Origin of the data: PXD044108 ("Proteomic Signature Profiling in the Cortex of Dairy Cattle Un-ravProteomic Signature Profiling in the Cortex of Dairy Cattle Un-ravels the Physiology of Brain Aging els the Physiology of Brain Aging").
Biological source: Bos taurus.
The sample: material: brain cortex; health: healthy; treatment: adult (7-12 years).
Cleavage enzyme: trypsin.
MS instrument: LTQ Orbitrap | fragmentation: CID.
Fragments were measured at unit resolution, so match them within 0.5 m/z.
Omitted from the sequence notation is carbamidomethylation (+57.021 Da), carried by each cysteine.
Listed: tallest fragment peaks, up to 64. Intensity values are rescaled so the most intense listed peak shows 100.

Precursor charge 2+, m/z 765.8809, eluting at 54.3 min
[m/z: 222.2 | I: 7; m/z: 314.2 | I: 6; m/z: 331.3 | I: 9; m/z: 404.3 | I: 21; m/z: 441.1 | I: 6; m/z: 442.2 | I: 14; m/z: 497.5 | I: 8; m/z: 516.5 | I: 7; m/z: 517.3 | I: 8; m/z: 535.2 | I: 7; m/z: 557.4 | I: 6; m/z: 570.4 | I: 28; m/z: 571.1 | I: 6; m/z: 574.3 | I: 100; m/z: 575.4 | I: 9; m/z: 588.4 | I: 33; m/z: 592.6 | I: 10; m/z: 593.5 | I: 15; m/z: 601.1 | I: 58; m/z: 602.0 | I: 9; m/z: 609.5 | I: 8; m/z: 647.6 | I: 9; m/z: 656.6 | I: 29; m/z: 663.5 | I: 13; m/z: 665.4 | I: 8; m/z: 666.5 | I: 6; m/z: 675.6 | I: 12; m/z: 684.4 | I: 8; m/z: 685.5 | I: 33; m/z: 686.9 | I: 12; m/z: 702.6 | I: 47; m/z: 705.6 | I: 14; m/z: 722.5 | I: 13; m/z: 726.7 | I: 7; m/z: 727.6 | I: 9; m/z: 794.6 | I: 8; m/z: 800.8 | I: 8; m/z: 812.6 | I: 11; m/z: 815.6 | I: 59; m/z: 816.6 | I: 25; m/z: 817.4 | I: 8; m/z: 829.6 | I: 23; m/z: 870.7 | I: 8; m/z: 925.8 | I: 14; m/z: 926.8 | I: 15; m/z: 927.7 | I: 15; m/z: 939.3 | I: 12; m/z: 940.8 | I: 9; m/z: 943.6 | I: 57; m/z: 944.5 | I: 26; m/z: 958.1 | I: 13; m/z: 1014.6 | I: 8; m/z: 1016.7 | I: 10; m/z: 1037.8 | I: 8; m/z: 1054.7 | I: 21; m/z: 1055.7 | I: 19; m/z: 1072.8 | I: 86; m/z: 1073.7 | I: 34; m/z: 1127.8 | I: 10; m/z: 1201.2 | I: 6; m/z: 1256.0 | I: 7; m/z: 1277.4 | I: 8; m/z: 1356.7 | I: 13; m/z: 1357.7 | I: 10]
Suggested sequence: SNEKEQIQGLNDR, moderate, 70%; SNEKEQLQGLNDR, very low, 30%
Explained peaks (top candidate): 404.3 y3+; 517.3 y4+; 574.3 y5+; 702.6 y6+; 815.6 y7+; 943.6 y8+; 1072.8 y9+; 601.1 y10++; 665.4 y11++; 722.5 y12++; 331.3 b3+; 588.4 b5+; 829.6 b7+; 1014.6 b9+; 1127.8 b10+; 1356.7 b12+; 557.4 y5-NH3+; 685.5 y6-NH3+; 1054.7 y9-H2O+; 656.6 y11-H2O++; 314.2 b3-NH3+; 442.2 b4-NH3+; 570.4 b5-H2O+; 812.6 b7-NH3+; 575.4 y5+ isotope; 816.6 y7+ isotope; 944.5 y8+ isotope; 1073.7 y9+ isotope; 1357.7 b12+ isotope